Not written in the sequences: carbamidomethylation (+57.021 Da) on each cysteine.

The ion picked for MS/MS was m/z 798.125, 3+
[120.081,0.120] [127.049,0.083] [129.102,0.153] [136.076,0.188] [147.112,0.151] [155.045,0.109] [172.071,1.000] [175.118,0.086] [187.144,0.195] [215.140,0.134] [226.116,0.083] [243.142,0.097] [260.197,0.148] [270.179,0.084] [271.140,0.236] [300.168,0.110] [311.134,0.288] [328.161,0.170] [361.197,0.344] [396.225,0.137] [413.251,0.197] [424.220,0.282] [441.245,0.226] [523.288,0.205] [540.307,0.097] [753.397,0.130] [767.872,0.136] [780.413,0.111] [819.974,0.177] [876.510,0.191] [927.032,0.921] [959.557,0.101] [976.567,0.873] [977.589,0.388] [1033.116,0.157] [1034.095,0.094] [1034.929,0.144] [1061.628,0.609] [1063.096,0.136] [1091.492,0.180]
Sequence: GNVGLVTLNRPQALNALNSTVLK
Certainty: 90%
Alternative assignments: none found
Bonds covered: 10 of 22
Peak identities:
| m/z | ion |
|---|---|
| 147.112 | y1 |
| 260.197 | y2 |
| 959.557 | y9 |
| 819.974 | y15++ |
| 876.510 | y16++ |
| 927.032 | y17++ |
| 976.567 | y18++ |
| 1033.116 | y19++ |
| 1061.628 | y20++ |
| 172.071 | b2 |
| 271.140 | b3 |
| 328.161 | b4 |
| 441.245 | b5 |
| 129.102 | y1-H2O |
| 155.045 | b2-NH3 |
| 311.134 | b4-NH3 |
| 424.220 | b5-NH3 |
| 523.288 | b6-NH3 |
| 243.142 | a3 |
| 300.168 | a4 |
| 413.251 | a5 |
| 187.144 | int. TL-CO |
| 215.140 | int. TL |
| 270.179 | int. VGL |

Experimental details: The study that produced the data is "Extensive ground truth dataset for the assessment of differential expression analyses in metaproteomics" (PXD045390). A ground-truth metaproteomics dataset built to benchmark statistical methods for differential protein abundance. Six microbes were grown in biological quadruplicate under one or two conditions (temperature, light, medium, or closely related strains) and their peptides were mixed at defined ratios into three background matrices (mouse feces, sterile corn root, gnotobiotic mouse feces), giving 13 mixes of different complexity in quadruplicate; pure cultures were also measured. The protease used was trypsin. Acquisition: HCD on Orbitrap Exploris 480.